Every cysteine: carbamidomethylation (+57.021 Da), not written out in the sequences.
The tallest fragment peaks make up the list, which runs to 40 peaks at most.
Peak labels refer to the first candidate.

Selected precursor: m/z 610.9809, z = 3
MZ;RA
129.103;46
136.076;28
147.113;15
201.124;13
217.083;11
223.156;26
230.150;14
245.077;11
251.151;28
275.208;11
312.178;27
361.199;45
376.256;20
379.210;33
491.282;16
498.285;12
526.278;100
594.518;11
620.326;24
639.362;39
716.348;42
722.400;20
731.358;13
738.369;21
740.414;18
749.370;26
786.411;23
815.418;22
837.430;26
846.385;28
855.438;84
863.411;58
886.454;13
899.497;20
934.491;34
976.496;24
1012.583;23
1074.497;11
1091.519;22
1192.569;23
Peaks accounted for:
  526.278 b(4)
  855.438 b(7)
  863.411 y(7)
  129.103 y(1)-H2O
  361.199 b(3)-H2O
  639.362 b(5)
  379.210 b(3)
  251.151 b(2)
  846.385 y(7)-NH3
  837.430 b(7)-H2O
  749.370 y(6)
  223.156 a(2)
  620.326 y(5)
  976.496 y(8)
  1192.569 y(10)
  1091.519 y(9)
  376.256 y(3)
  722.400 b(6)-H2O
  740.414 b(6)
  491.282 y(4)
  147.113 y(1)
  230.150 int. TK
  731.358 y(6)-H2O
  498.285 a(4)
  245.077 int. ED
  275.208 y(2)
  217.083 int. TD
  1074.497 y(9)-NH3
Best candidate: HIQFLTDLNEEDTKK (confidence 99%)
Molecular formula: C80H127N21O28; Calculated mass: 1829.9159 Da; Error: +2.7 ppm; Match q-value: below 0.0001; Protein match: Galactokinase (galK, A0A0B7GUW5); Observed mass: 1829.921 Da; Residues whose order the peaks leave open: H1-I2

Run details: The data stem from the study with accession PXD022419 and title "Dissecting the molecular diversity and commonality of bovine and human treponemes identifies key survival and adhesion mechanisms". The sample: organism: Treponema phagedenis; material: cell pellet. For digestion, trypsin was used. The peptides were measured on Q Exactive.